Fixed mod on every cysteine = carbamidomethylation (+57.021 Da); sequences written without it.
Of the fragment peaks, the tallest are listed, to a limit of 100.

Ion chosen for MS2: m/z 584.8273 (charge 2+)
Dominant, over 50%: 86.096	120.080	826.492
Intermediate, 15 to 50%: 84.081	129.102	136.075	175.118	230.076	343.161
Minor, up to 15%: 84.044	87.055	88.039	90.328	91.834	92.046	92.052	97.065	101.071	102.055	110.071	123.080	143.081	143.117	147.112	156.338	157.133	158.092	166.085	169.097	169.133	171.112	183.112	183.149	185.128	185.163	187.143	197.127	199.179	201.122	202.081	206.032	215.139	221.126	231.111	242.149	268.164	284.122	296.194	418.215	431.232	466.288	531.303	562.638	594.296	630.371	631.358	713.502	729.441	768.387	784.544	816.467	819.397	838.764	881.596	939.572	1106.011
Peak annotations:
y(1) +R: 175.118
y(3) +GW: 418.215
y(4) +L: 531.303
y(5) +V: 630.371
y(6) +V: 729.441
y(7) +P: 826.492
y(8) +L: 939.572
b(2) +ND: 230.076
b(3) +L: 343.161
y(1)-NH3: 158.092
a(1): 87.055
a(2): 202.081
int. LG-CO: 143.117
int. PV-CO: 169.133
int. LG: 171.112
int. PV: 197.127
int. PVV: 296.194
imm. L/I: 86.096
imm. D: 88.039
Putative peptide: NDLPVVLGWR (secure, 99%)
Modified residues: none
Calculated monoisotopic mass: 1167.6400 Da
Intensity explained: 47%
Neutral mass: 1167.640 Da
Stretches of unproven order: N1-D2, G8-W9

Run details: Metaproteomics of free-living bacterioplankton (0.2–3 µm) during a North Sea spring phytoplankton bloom, sampled at 7 am and 9 pm on three consecutive days to resolve semi-diurnal changes, plus single morning samples six days before and four days after to capture longer-term changes. Each filter was analysed in replicate by gel fractionation LC-MS/MS. Recorded for this sample: organism: bacterioplankton community (unclassified bacteria); material: seawater, 0.2-3 µm filter fraction (free-living bacteria); setting: coastal North Sea, 1 m depth, spring phytoplankton bloom; time: sampling day 7; time of day: 9 pm (late); fraction: gel slice 19. Digestion protease: trypsin. Acquired on Q Exactive with HCD.